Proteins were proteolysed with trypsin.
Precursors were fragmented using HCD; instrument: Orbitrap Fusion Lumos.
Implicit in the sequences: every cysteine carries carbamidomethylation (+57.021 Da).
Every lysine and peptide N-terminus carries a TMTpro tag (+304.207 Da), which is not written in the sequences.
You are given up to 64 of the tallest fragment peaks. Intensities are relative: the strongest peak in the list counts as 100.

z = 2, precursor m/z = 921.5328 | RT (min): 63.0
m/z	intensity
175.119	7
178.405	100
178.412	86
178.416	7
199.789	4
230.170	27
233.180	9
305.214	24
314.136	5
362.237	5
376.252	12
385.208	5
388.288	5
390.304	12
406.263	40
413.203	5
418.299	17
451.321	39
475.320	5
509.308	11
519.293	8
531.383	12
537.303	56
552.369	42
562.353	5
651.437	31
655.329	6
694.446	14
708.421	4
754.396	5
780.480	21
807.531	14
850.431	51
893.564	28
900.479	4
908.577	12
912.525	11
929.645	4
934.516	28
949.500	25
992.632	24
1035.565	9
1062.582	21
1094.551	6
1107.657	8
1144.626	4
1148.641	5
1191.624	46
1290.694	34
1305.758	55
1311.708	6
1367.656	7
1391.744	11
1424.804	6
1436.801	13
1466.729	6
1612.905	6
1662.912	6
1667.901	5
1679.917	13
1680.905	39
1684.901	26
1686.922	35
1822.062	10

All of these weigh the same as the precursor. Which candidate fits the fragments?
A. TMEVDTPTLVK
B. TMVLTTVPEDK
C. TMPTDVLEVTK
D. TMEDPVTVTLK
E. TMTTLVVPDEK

C. b and y ion matches: 6 for A, 6 for B, 17 for C, 6 for D and 6 for E.

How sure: 0.99
Annotation: 305.21 (tag ion), 314.14 (internal PTD), 406.26 (b1), 413.20 (internal PTDV), 451.32 (y1), 509.31 (a2), 519.29 (b2-H2O), 537.30 (b2), 552.37 (y2), 651.44 (y3), 655.33 (internal PTDVLE), 780.48 (y4), 850.43 (b5), 893.56 (y5), 912.53 (p-H2O²⁺), 949.50 (b6), 992.63 (y6), 1062.58 (b7), 1107.66 (y7), 1191.62 (b8), 1290.69 (b9), 1305.76 (y9), 1391.74 (b10), 1436.80 (y10)